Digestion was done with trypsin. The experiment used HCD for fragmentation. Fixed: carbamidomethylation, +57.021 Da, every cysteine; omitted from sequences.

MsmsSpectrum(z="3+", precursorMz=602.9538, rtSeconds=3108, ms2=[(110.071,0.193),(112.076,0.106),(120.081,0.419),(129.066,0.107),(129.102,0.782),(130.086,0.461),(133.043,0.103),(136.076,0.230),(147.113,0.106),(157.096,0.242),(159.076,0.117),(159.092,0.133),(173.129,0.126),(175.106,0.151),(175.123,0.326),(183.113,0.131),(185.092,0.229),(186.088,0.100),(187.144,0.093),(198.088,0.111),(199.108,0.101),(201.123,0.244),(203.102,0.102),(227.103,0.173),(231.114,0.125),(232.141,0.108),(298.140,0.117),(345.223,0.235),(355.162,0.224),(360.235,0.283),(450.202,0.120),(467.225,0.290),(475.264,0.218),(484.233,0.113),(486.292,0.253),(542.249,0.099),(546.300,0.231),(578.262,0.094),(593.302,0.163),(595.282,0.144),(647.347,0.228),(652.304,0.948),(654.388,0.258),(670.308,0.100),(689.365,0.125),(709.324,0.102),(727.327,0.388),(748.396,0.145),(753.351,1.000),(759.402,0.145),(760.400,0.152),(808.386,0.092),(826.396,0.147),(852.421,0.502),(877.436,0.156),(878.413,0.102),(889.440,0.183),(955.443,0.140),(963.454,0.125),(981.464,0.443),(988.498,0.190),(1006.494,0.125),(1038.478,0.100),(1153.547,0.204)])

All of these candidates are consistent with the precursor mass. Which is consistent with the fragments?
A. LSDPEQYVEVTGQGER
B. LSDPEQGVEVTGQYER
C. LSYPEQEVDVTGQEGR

Candidate B: LSDPEQGVEVTGQYER.

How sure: high, 99%
Annotation: 467.225 [y(3)], 595.282 [y(4)], 298.140 [y(4) 2+], 652.304 [y(5)], 753.351 [y(6)], 852.421 [y(7)], 981.464 [y(8)], 201.123 [b(2)], 542.249 [b(5)], 670.308 [b(6)], 727.327 [b(7)], 826.396 [b(8)], 955.443 [b(9)], 450.202 [y(3)-NH3], 578.262 [y(4)-NH3], 963.454 [y(8)-H2O], 183.113 [b(2)-H2O], 709.324 [b(7)-H2O], 808.386 [b(8)-H2O], 173.129 [a(2)], 129.102 [int(GV-CO)], 157.096 [int(GV)], 159.076 [int(TG)], 186.088 [int(QG)], 199.108 [int(PE-CO)], 227.103 [int(PE)], 355.162 [int(PEQ)], 136.076 [imm Y]